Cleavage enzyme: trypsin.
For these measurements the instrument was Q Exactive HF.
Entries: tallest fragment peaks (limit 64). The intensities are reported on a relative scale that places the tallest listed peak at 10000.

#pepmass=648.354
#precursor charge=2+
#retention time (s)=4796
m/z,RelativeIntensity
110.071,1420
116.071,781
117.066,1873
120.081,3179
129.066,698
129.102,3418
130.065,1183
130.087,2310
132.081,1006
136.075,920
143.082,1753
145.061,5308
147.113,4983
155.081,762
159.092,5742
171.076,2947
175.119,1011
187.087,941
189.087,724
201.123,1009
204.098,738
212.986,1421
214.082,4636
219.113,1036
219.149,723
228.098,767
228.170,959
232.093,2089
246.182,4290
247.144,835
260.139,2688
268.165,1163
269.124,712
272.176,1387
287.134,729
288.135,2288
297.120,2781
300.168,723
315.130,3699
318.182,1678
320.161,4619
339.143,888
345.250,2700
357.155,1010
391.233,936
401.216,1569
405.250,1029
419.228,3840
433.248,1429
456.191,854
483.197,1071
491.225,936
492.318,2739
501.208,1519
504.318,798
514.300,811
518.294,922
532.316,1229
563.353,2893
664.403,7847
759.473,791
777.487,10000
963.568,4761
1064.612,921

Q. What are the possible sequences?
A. SGSTWLTAFVVK (prob. 99%)

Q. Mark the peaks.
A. 117.066 [a2]; 120.081 [Imm-F]; 129.102 [y1-H2O]; 130.087 [y1-NH3]; 145.061 [b2]; 147.113 [y1]; 159.092 [Imm-W]; 171.076 [int ST-H2O]; 189.087 [int ST]; 204.098 [a3]; 214.082 [b3-H2O]; 219.113 [int AF]; 219.149 [int FV-CO]; 228.170 [y2-H2O]; 232.093 [b3]; 246.182 [y2]; 247.144 [int FV]; 260.139 [int TW-CO]; 288.135 [int TW]; 315.130 [b4-H2O]; 318.182 [int AFV]; 320.161 [int TAF]; 345.250 [y3]; 401.216 [int TWL]; 419.228 [int TAFV]; 433.248 [int LTAF]; 492.318 [y4]; 501.208 [b5-H2O]; 563.353 [y5]; 664.403 [y6]; 759.473 [y7-H2O]; 777.487 [y7]; 963.568 [y8]; 1064.612 [y9]